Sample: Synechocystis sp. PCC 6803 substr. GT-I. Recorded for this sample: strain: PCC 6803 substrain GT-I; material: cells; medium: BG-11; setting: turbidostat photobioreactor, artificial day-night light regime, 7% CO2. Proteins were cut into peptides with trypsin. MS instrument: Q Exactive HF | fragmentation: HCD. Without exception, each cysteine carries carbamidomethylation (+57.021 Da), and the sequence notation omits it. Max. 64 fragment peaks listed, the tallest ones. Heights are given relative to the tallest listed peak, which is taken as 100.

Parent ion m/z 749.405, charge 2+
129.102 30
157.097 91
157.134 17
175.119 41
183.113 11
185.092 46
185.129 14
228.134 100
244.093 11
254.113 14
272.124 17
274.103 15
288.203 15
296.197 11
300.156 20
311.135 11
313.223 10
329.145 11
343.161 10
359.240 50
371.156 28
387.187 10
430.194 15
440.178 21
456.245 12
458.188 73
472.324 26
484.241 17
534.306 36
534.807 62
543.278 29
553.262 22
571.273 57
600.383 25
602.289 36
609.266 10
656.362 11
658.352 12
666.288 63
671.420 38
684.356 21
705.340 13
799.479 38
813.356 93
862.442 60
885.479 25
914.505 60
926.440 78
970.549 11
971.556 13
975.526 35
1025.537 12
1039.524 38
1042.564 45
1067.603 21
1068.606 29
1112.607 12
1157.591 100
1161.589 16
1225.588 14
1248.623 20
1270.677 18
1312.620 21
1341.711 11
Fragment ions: 129.102 a2, 157.097 b2, 175.119 y1, 228.134 b3, 288.203 y2, 300.156 internal ALD, 359.240 y3, 456.245 b5, 472.324 y4, 600.383 y5, 671.420 y6, 799.479 y7, 914.505 y8, 1025.537 y9-NH3, 1042.564 y9, 1157.591 y10, 1270.677 y11, 1341.711 y12
Interpretation: GVALDQDQAQIAIR
ID confidence: very strong
Mods: none; Matched intensity: 38%; Bonds covered: 12 of 13; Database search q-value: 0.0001; Protein match: aspartate kinase (lysC, P74569); Position in protein: 437-450; Order taken from the database: G1-V2
Apparently also in the isolation window: SPSGEIIFGGETM(ox)R, charge 2, m/z 748.86; its peaks: 185.092 b2, 272.124 b3, 329.145 b4, 458.188 b5, 571.273 b6, 609.266 y5, 666.288 y6, 684.356 b7, 813.356 y7, 926.440 y8, 1039.524 y9, 1225.588 y11, 1312.620 y12